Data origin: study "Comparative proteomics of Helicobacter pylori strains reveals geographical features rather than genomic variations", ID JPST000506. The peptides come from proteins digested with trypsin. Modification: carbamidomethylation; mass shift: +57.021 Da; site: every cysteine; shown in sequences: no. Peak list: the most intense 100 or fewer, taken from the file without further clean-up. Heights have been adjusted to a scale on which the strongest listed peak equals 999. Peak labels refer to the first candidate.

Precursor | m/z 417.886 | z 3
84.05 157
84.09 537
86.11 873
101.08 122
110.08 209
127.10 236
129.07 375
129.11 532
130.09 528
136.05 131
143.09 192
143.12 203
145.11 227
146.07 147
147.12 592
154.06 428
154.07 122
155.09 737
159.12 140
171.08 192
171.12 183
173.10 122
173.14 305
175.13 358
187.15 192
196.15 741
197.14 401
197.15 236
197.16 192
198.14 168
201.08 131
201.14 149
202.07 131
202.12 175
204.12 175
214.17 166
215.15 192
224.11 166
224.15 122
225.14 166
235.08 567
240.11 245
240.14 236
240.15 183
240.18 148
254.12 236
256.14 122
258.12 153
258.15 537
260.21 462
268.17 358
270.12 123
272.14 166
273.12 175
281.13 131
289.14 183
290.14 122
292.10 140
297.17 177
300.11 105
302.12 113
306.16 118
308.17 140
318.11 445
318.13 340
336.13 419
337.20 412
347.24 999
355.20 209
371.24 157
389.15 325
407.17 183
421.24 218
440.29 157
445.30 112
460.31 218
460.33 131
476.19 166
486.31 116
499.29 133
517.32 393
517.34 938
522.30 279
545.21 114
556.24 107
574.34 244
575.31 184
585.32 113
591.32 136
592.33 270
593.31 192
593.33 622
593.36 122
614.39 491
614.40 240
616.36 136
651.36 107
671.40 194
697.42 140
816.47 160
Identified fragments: y1 (147.12) | y2 (260.21) | y3 (347.24) | y4 (460.31) | y5 (517.34) | y6 (614.39) | y7 (671.40) | b2 (235.08) | b3 (336.13) | b4 (407.17) | b2-CH4SO (171.08) | b3-H2O (318.11) | b4-H2O (389.15) | b5-H2O (476.19) | internal GIS-H2O (240.14) | internal GIS (258.15) | internal PGI (268.17) | internal PGIS (355.20) | internal GISL (371.24)
Best candidate: SM[Oxidation]TASSGPGISLK (prob. 99%)
Modifications: oxidation on M2
Chemical formula: C51H90N14O20S
Theoretical neutral mass: 1250.6177 Da
Matched intensity: 30%
Backbone bonds with an ion: 10 of 12
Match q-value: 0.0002
Measured neutral mass: 1250.636 Da